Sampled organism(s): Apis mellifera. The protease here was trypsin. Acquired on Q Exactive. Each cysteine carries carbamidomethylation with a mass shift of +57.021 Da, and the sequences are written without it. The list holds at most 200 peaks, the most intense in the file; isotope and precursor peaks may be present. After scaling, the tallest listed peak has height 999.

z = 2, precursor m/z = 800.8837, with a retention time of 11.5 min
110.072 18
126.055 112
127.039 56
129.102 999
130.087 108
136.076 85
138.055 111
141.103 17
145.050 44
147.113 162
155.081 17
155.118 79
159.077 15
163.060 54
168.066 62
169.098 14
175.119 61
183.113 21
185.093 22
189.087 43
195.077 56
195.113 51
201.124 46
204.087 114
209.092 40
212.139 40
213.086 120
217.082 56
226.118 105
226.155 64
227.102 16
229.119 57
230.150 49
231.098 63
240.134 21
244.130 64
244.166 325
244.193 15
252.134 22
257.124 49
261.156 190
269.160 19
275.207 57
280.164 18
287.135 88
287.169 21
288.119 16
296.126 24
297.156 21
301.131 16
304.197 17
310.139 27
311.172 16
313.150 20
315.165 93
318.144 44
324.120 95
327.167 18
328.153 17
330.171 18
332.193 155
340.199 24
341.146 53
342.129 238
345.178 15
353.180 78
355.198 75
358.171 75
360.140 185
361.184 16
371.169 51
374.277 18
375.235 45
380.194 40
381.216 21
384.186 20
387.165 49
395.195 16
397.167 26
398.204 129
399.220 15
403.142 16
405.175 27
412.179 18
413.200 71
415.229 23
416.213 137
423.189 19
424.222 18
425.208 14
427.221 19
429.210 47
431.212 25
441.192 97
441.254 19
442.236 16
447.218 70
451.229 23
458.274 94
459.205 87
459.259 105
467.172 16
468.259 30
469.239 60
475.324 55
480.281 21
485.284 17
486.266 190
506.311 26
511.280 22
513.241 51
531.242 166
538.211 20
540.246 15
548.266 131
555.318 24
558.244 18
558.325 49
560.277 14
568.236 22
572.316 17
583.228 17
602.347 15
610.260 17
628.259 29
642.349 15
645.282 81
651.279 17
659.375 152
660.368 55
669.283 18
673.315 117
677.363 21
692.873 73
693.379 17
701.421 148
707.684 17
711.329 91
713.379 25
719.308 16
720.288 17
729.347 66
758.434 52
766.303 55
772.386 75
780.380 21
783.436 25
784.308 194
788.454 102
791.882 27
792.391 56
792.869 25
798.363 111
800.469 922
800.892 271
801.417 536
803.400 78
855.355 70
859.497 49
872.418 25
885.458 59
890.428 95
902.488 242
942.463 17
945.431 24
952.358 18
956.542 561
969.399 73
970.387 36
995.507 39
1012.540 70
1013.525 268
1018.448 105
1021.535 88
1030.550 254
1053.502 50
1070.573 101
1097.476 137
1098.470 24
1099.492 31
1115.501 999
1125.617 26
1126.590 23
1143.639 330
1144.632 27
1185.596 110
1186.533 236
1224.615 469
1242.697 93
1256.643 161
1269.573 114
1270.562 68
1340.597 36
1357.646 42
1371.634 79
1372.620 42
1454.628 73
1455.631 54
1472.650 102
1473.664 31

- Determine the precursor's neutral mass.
  The value is 1599.753 Da, the product of (m/z − 1.00728) and 2.

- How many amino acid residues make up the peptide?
  Residue count: 15.

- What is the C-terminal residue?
  The residue is lysine (K).

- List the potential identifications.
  {"KTGQAPGYSYTDANK": 0.99}

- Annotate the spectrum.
  129.10 [y1-H2O] | 1115.50 [y10] | 1186.53 [y11] | 486.27 [b5] | 261.16 [y2] | 531.24 [y5-NH3] | 147.11 [y1] | 332.19 [y3] | 1097.48 [y10-H2O] | 548.27 [y5] | 398.20 [b4-NH3] | 1269.57 [b12] | 798.36 [y7] | 130.09 [y1-NH3] | 226.12 [int. APG] | 1018.45 [y9] | 1472.65 [y14] | 890.43 [b9] | 458.27 [a5] | 315.17 [y3-NH3] | 711.33 [y6] | 287.14 [int. TGQ] | 136.08 [immonium Y] | 1371.63 [y13] | 803.40 [b8] | 358.17 [int. TGQA] | 447.22 [y4] | 244.13 [y2-NH3] | 469.24 [b5-NH3] | 1053.50 [b10] | 230.15 [b2] | 257.12 [int. GQA] | 429.21 [y4-H2O] | 318.14 [int. PGY] | 212.14 [b2-H2O] | 1340.60 [b13] | 1473.66 [y14 13C] | 468.26 [b5-H2O] | 405.18 [int. PGYS] | 791.88 [p-H2O 2+] | 872.42 [b9-H2O] | 1098.47 [y10-H2O 13C] | 415.23 [b4] | 568.24 [int. PGYSY] | 287.17 [b3] | 297.16 [int. QAP] | 269.16 [b3-H2O] | 669.28 [int. PGYSYT] | 558.24 [y10 2+] | 288.12 [int. TDA] | 719.31 [b14-NH3 2+]
Probable co-eluting peptide: ETEVIQNSPETVKK, 2+, precursor 801.42. Ions: 231.10 [b2] | 275.21 [y2] | 360.14 [b3] | 374.28 [y3] | 459.21 [b4] | 475.32 [y4] | 701.42 [y6] | 788.45 [y7] | 902.49 [y8] | 1030.55 [y9] | 1143.64 [y10] | 1242.70 [y11]